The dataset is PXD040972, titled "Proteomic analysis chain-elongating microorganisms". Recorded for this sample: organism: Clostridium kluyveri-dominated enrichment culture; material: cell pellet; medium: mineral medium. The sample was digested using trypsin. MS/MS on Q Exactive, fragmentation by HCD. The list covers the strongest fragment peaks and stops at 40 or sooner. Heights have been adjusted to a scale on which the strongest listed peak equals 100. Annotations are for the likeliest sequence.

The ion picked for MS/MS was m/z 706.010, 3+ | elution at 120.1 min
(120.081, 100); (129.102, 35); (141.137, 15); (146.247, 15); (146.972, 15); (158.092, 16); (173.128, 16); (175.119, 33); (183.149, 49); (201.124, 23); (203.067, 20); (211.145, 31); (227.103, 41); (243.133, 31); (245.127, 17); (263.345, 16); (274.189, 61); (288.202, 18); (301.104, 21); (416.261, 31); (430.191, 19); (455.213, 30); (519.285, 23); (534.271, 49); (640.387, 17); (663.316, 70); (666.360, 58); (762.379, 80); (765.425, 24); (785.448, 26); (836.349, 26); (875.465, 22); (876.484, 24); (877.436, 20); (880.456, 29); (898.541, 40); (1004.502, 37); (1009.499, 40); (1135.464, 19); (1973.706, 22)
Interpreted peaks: 175.119 -> y1; 274.189 -> y2; 534.271 -> y4; 663.316 -> y5; 762.379 -> y6; 875.465 -> y7; 1004.502 -> y8; 203.067 -> b2; 430.191 -> b4; 158.092 -> y1-NH3; 455.213 -> internal-DPEL
Top candidate: SDQVDDPELIELVEMEVR
Certainty: 0.99
Modifications: none
Elemental formula: C89H146N22O35S
Bond coverage: 9 of 17
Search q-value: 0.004
Precursor neutral mass: 2115.008 Da
Stretches of unproven order: S1-D2, Q3-V4, D5-I10, M15-E16